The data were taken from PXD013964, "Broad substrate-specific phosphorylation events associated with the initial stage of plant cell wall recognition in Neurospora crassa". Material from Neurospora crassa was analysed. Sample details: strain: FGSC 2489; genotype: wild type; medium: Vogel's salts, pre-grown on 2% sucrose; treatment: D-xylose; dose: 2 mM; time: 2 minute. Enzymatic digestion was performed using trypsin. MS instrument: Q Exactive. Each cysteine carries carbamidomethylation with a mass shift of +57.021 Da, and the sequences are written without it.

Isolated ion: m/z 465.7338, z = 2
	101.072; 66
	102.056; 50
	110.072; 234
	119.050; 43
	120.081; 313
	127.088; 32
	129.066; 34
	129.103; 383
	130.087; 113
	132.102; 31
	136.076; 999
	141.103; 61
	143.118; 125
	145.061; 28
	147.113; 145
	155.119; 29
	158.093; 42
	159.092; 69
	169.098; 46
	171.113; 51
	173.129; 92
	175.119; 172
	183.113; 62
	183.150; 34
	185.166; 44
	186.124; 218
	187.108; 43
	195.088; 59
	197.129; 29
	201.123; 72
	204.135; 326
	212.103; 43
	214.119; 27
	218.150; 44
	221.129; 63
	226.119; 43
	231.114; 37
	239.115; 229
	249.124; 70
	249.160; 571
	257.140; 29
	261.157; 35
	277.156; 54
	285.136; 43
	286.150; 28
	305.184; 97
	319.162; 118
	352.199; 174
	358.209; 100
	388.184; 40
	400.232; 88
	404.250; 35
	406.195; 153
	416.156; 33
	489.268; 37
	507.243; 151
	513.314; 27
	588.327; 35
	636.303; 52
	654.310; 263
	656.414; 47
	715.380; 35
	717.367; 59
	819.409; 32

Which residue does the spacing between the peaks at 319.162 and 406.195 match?
The gap comes to 87.033. The residue that fits is serine (S), residue mass 87.032.

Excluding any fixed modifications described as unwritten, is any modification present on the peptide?
Negative.

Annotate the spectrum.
[(120.081, "imm(F)"), (129.103, "y1-H2O"), (130.087, "y1-NH3"), (136.076, "imm(Y)"), (147.113, "y1"), (186.124, "y2-H2O"), (187.108, "y2-NH3"), (195.088, "y4-NH3++"), (204.135, "y2"), (221.129, "FT-CO internal"), (231.114, "FT-H2O internal"), (249.124, "FT internal"), (249.160, "a2"), (277.156, "b2"), (319.162, "y3"), (388.184, "y4-H2O"), (406.195, "y4"), (507.243, "y5"), (636.303, "y6-H2O"), (654.310, "y6")]

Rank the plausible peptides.
  YIFTSDGK (confidence 0.99)

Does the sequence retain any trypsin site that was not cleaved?
There are none.

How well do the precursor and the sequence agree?
Using the theoretical m/z of 465.7320, one obtains an error of +3.9 ppm.

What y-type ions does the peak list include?
y1, y2, y3, y4, y5 and y6.

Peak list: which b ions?
b2.